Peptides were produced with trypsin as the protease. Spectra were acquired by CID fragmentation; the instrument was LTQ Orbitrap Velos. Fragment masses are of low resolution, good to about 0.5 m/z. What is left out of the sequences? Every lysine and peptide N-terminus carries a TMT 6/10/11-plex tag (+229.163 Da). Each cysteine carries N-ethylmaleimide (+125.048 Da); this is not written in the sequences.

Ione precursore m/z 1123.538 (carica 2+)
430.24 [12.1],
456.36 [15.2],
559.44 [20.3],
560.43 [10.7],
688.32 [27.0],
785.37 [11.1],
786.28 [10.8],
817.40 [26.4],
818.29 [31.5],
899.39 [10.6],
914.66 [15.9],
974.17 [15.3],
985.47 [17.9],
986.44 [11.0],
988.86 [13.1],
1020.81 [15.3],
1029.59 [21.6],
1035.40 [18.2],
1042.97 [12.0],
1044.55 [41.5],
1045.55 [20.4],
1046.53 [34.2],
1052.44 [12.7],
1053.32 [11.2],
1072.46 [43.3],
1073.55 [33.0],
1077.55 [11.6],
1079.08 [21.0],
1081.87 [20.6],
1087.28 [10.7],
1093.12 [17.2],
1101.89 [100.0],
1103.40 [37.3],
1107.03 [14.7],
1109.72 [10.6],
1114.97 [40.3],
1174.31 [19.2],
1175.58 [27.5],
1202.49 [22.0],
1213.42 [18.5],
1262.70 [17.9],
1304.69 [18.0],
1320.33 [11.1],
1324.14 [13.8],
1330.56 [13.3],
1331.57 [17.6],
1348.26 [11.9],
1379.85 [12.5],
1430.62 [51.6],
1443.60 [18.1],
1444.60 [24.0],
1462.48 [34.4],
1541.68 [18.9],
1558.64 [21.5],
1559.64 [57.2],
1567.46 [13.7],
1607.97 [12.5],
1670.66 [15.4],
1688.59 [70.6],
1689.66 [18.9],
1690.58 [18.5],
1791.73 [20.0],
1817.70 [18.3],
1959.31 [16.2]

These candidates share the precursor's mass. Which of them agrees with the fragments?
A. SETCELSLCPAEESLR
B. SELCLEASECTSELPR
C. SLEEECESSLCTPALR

Result: C, SLEEECESSLCTPALR. The counts of b and y ions that match are 2 for A, 2 for B and 14 for C.

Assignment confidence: 99%
Peaks accounted for: 430.24 (b2) | 456.36 (y4) | 688.32 (b4) | 785.37 (y6) | 817.40 (b5) | 985.47 (y8) | 986.44 (y8 13C) | 1072.46 (y9) | 1073.55 (y9 13C) | 1114.97 (precursor-H2O^2) | 1330.56 (b9-H2O) | 1443.60 (b10-H2O) | 1541.68 (y12-NH3) | 1558.64 (y12) | 1670.66 (y13-NH3)